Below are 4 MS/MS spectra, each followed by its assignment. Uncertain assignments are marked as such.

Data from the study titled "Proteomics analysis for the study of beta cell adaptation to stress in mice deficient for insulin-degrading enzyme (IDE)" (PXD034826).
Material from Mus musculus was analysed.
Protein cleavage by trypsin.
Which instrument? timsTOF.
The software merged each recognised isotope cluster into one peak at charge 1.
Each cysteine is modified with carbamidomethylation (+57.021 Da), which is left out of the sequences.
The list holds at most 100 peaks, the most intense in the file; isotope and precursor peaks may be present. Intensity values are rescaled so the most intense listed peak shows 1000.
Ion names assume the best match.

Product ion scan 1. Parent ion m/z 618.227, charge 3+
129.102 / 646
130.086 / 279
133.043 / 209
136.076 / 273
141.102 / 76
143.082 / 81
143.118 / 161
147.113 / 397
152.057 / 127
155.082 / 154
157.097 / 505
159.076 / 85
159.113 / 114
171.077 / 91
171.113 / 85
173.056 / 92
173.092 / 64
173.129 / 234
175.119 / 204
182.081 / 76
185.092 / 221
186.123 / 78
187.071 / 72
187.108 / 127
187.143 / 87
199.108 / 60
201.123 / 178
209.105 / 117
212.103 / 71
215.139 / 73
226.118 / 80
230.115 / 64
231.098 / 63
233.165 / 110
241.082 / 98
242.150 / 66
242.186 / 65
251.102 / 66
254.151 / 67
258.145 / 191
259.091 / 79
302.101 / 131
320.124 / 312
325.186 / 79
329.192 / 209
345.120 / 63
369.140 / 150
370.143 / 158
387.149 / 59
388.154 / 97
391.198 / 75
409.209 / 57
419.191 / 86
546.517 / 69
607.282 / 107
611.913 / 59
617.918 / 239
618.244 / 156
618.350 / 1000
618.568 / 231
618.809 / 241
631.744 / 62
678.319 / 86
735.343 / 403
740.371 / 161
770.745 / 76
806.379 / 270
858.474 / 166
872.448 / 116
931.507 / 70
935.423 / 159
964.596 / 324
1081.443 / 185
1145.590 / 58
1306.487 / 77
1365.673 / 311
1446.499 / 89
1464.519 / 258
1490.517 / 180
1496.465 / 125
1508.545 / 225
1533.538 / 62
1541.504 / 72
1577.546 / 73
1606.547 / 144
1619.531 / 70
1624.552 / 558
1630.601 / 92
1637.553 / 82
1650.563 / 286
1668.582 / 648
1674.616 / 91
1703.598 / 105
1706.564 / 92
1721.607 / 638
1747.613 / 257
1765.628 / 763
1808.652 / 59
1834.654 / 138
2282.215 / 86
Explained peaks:
y1-H2O 129.10
y1-NH3 130.09
immonium C(cam) 133.04
immonium Y 136.08
y1 147.11
a2 157.10
y3-H2O++ 173.09
b2 185.09
y2-H2O 258.15
b3 345.12
y11 1306.49
b13 1490.52
y13 1508.55
b14 1577.55
y14-H2O 1650.56
y14 1668.58
b15 1706.56
y15-H2O 1747.61
y15 1765.63
Rank 1: SPCSDTYCGPTPESEK, carrying a calcium ion in place of two protons (+37.947 Da) at an undetermined site (doubtful, 35%)

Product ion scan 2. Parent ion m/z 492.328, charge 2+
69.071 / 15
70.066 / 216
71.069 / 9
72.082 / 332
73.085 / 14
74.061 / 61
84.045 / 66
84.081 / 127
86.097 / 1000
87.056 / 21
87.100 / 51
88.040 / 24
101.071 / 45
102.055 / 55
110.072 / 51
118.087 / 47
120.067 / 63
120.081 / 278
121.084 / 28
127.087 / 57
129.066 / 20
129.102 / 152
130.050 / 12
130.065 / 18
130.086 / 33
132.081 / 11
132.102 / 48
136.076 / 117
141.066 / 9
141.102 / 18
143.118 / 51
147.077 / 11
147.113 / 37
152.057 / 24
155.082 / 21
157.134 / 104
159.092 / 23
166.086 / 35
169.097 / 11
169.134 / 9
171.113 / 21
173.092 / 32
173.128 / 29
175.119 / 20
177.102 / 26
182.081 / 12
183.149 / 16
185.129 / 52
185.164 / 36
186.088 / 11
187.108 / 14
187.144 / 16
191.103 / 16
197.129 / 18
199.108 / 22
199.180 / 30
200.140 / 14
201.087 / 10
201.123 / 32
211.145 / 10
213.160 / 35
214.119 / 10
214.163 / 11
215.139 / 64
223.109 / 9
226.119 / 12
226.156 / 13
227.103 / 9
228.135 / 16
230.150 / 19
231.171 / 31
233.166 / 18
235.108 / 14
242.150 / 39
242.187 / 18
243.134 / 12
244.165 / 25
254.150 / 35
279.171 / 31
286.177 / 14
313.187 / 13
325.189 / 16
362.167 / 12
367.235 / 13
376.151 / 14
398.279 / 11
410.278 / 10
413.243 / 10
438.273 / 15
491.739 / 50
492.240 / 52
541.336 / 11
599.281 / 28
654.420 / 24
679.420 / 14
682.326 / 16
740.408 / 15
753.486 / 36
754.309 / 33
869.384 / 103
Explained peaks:
immonium V 72.08
immonium V isotope 73.09
immonium E-H2O 84.05
immonium K-NH3 84.08
immonium L/I 86.10
immonium L/I isotope 87.10
immonium E 102.06
y1 118.09
y2-H2O 213.16
y2-H2O isotope 214.16
y2 231.17
b2 242.19
int. IGEI 413.24
b5 541.34
b6 654.42
b7 753.49
Rank 1: KIGEILVLV (tentative, 55%)

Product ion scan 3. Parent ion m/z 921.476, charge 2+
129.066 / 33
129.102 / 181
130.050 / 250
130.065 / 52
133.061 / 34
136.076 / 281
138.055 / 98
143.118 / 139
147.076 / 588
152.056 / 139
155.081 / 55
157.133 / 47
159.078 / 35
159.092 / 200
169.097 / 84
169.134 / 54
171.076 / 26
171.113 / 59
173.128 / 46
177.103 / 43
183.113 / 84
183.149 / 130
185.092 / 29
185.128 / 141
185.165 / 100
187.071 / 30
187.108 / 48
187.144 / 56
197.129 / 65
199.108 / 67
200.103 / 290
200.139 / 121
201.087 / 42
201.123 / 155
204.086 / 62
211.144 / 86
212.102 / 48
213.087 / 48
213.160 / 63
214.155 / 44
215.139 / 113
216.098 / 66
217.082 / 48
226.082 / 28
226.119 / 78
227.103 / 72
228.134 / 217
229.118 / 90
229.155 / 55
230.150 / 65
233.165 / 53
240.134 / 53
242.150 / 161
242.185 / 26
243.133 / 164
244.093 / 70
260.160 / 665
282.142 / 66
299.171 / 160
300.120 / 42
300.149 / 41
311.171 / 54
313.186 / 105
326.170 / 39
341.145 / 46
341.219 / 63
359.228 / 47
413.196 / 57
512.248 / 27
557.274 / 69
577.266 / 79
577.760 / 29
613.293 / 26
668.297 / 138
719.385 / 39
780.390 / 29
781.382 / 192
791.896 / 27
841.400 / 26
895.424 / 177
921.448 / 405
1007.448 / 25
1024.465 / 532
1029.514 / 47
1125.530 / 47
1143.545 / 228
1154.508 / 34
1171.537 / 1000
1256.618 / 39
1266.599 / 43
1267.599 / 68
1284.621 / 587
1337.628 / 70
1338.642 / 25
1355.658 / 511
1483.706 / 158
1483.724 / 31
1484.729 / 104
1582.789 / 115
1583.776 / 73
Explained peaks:
y1-H2O 129.07
y1-NH3 130.05
y1 147.08
int. LA-CO 157.13
int. LA 185.13
int. VL-CO 185.17
int. AQ 200.10
int. LN-CO 200.14
a2 201.12
int. VL 213.16
int. NE-CO 216.10
int. NE-H2O 226.08
int. LN 228.13
b2 229.12
y2-H2O 242.15
y2-NH3 243.13
int. NE 244.09
y2 260.16
int. AQV 299.17
int. LAQ 313.19
y3-H2O 341.22
y3 359.23
b10-H2O++ 577.27
b10-NH3++ 577.76
b6 668.30
b7 781.38
b14++ 791.90
b8 895.42
b9-NH3 1007.45
b9 1024.47
a10 1143.55
b10-NH3 1154.51
b10 1171.54
a11 1256.62
b11-H2O 1266.60
b11-NH3 1267.60
b11 1284.62
b12 1355.66
b13 1483.72
b14 1582.79
Rank 1: DLSSHQLNEFLAQVLQ (confident, 99%)
From protein: Leukotriene A-4 hydrolase (Lta4h, P24527)

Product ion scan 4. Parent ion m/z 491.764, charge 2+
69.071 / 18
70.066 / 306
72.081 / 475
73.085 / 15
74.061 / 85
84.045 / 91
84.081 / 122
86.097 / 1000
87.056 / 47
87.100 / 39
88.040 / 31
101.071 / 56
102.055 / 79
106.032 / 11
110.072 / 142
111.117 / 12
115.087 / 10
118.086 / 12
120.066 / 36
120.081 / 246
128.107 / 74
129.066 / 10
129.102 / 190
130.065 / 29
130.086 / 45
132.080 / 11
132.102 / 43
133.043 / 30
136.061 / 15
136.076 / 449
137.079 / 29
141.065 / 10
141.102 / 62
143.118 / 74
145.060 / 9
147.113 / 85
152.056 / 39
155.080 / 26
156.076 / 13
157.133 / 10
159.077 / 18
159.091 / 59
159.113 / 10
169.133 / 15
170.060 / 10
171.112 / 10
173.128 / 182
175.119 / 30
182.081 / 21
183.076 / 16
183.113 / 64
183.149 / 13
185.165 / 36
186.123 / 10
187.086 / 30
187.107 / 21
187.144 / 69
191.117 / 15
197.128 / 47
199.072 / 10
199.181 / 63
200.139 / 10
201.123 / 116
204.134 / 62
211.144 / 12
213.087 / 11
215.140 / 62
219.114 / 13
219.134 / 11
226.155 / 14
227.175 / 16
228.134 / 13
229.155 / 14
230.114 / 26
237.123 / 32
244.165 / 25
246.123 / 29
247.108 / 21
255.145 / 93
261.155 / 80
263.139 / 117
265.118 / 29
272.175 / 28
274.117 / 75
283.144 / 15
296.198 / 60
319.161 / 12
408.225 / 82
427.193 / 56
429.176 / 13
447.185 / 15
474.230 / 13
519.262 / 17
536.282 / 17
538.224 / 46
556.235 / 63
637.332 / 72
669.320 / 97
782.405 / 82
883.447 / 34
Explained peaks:
immonium V 72.08
immonium V isotope 73.09
immonium T 74.06
immonium E-H2O 84.05
immonium L/I 86.10
immonium L/I isotope 87.10
immonium D 88.04
immonium E 102.06
immonium H 110.07
y1 118.09
a2 173.13
b2-H2O 183.11
b2 201.12
y2 255.15
b3-H2O 296.20
y4 427.19
y5-H2O 538.22
y5 556.24
y6 669.32
y7 782.41
y8 883.45
Rank 1: VTLLEGDHV (fairly confident, 95%)
From protein: Cold shock domain-containing protein E1 (Csde1, Q91W50)